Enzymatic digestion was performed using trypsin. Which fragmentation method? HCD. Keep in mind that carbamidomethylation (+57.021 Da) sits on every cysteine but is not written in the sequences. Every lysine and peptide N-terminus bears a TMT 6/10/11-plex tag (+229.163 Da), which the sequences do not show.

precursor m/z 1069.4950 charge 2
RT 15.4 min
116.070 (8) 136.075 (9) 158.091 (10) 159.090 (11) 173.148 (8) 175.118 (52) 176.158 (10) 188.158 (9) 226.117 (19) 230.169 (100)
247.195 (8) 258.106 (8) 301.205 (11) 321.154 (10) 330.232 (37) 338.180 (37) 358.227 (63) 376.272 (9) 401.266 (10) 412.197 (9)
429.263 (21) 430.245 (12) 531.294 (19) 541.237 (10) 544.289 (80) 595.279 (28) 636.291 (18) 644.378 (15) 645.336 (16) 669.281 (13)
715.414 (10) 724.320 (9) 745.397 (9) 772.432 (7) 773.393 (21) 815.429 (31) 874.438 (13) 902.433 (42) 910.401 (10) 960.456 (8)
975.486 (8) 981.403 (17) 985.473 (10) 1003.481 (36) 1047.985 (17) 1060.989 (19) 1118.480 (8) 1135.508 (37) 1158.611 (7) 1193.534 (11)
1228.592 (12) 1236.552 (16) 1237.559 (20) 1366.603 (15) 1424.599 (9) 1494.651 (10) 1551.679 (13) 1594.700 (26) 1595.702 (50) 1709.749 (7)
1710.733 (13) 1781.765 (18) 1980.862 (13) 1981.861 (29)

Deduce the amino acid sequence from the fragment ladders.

Precursor m/z 1069.4950, charge 2+, neutral mass 2136.975 Da.

y ladder from the C-terminus, baseline water + proton = 19.018:
y1 175.118: +156.100 = R
y2 338.180: +163.062 = Y
y4 595.279: +257.099 = perhaps A + W, or C(+57.02) + P, or E + Q (order unknown)
y5 724.320: +129.041 = E
y6 910.401: +186.081 = W
y8 1135.508: +225.107 = perhaps P + Q (order unknown)
y9 1236.552: +101.044 = T
y(n) 1594.700: +358.148 = an unresolved gap
From the end of the y ladder to the whole peptide (MH+): 543.28 = perhaps Q + W, after taking off the terminal +229.16 (order unknown)

b series, reading in from the N-terminus, initial value a proton (1.007):
b1 358.227: +357.220 = Q with the terminal +229.16
b2 429.263: +71.036 = A
b3 544.289: +115.026 = D
b4 645.336: +101.047 = T
b5 773.393: +128.057 = Q
b6 902.433: +129.040 = E
b7 1003.481: +101.048 = T
b9 1228.592: +225.111 = perhaps P + Q (order unknown)

These steps get as far as QADTQET[225.111]WE[257.099]YR, leaving the gaps open.

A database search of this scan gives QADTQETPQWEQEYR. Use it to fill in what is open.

Gap 225.111 -> PQ (225.111)
Gap 257.099 -> QE (257.101)
The whole peptide comes to 2136.992 Da, against 2136.975 measured.

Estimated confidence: firm, 99%
Peaks accounted for: 230.169 -> whole tag, 544.289 -> b3, 358.227 -> b1, 175.118 -> y1, 902.433 -> b6, 1135.508 -> y8, 330.232 -> a1, 338.180 -> y2, 1003.481 -> b7, 595.279 -> y4, 1594.700 -> y12, 773.393 -> b5, 429.263 -> b2, 1237.559 -> y9 M+1, 1060.989 -> precursor-NH3^2, 226.117 -> int PQ, 645.336 -> b4, 1236.552 -> y9, 874.438 -> a6, 1228.592 -> b9, 159.090 -> immonium W, 910.401 -> y6, 401.266 -> a2, 541.237 -> int PQWE, 158.091 -> y1-NH3, 321.154 -> y2-NH3, 985.473 -> b7-H2O, 745.397 -> a5, 724.320 -> y5, 136.075 -> immonium Y, 412.197 -> int PQW, 975.486 -> a7, 1118.480 -> y8-NH3, 258.106 -> int QE